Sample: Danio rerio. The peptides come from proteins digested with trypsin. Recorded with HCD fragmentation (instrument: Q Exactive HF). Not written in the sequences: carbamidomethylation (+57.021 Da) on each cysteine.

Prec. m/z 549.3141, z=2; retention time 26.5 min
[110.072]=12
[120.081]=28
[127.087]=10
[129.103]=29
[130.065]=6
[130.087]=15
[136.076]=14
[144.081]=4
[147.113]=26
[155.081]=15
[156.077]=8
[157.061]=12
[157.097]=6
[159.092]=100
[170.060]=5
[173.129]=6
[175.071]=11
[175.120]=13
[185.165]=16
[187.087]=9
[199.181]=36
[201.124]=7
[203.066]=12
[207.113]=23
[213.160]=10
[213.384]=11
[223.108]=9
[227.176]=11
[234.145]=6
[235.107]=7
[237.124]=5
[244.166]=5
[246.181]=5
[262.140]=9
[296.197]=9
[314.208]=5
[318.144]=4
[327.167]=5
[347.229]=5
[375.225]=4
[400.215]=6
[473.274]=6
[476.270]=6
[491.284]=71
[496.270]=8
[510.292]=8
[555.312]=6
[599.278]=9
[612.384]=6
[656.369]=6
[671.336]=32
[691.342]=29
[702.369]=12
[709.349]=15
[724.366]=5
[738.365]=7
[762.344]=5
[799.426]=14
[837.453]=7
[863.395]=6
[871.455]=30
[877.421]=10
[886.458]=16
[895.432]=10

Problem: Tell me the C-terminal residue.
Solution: Residue: lysine (K).

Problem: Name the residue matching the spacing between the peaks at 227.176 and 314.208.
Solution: The residue mass of serine (S) is 87.032, which matches the gap of 87.032.

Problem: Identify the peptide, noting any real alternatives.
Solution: IISIPENSPK - 99%

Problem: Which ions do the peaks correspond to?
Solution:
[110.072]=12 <?>
[120.081]=28 <?>
[127.087]=10 <?>
[129.103]=29 <y1-H2O>
[130.065]=6 <?>
[130.087]=15 <y1-NH3>
[136.076]=14 <?>
[144.081]=4 <?>
[147.113]=26 <y1>
[155.081]=15 <?>
[156.077]=8 <?>
[157.061]=12 <?>
[157.097]=6 <?>
[159.092]=100 <?>
[170.060]=5 <?>
[173.129]=6 <?>
[175.071]=11 <?>
[175.120]=13 <?>
[185.165]=16 <?>
[187.087]=9 <?>
[199.181]=36 <a2>
[201.124]=7 <?>
[203.066]=12 <?>
[207.113]=23 <?>
[213.160]=10 <?>
[213.384]=11 <?>
[223.108]=9 <?>
[227.176]=11 <b2>
[234.145]=6 <?>
[235.107]=7 <?>
[237.124]=5 <?>
[244.166]=5 <y2>
[246.181]=5 <?>
[262.140]=9 <?>
[296.197]=9 <b3-H2O>
[314.208]=5 <b3>
[318.144]=4 <?>
[327.167]=5 <y6-H2O++>
[347.229]=5 <?>
[375.225]=4 <?>
[400.215]=6 <?>
[473.274]=6 <?>
[476.270]=6 <?>
[491.284]=71 <?>
[496.270]=8 <?>
[510.292]=8 <?>
[555.312]=6 <?>
[599.278]=9 <?>
[612.384]=6 <?>
[656.369]=6 <?>
[671.336]=32 <y6>
[691.342]=29 <?>
[702.369]=12 <?>
[709.349]=15 <?>
[724.366]=5 <?>
[738.365]=7 <?>
[762.344]=5 <?>
[799.426]=14 <?>
[837.453]=7 <?>
[863.395]=6 <?>
[871.455]=30 <y8>
[877.421]=10 <?>
[886.458]=16 <?>
[895.432]=10 <?>

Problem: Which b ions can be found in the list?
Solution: b2 and b3.

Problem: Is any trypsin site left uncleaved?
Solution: No site was missed.

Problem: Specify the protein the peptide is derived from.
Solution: Protocadherin Fat 1 (LOC103908636, A0A8M9Q7F8), residues 355 to 364.

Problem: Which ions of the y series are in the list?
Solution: y1, y2, y6 and y8.